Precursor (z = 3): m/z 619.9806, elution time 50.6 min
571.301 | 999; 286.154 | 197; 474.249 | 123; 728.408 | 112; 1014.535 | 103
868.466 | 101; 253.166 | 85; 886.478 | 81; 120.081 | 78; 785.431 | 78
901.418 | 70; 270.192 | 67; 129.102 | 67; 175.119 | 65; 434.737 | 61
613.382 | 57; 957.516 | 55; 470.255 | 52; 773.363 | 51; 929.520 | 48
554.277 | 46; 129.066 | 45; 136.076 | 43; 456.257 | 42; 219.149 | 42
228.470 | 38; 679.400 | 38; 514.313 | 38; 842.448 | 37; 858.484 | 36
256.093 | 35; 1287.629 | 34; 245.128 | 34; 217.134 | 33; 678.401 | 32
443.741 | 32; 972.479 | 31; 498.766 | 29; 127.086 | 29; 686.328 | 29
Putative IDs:
#1 LRPFVDGTAGASDPPCVR: 99%
Modifications: none
Share of listed intensity explained: 88%
Bonds covered: 13 of 17
Protein's organism: Homo sapiens
Explained peaks:
120.08,imm F
127.09,b2-NH3++
129.07,internal AG
175.12,y1
217.13,internal PF-CO
245.13,internal PF
253.17,b2-NH3
270.19,b2
286.15,y5++
434.74,b8-H2O++
443.74,b8++
470.26,b9-H2O++
474.25,y4
498.77,b10-H2O++
514.31,b4
554.28,y5-NH3
571.30,y5
613.38,b5
686.33,y6
728.41,b6
773.36,y7
785.43,b7
858.48,a8
868.47,b8-H2O
886.48,b8
901.42,y9
929.52,a9
957.52,b9
1014.54,b10
1287.63,b13

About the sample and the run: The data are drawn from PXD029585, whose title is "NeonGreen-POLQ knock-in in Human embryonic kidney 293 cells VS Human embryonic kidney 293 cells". Species sampled: Homo sapiens. Recorded for this sample: strain: HEK-293T; material: nuclear extract; extract: mNeonGreen-Trap immunoprecipitation. Proteolysis: trypsin. Spectra were recorded on Orbitrap Exploris 480 using HCD fragmentation.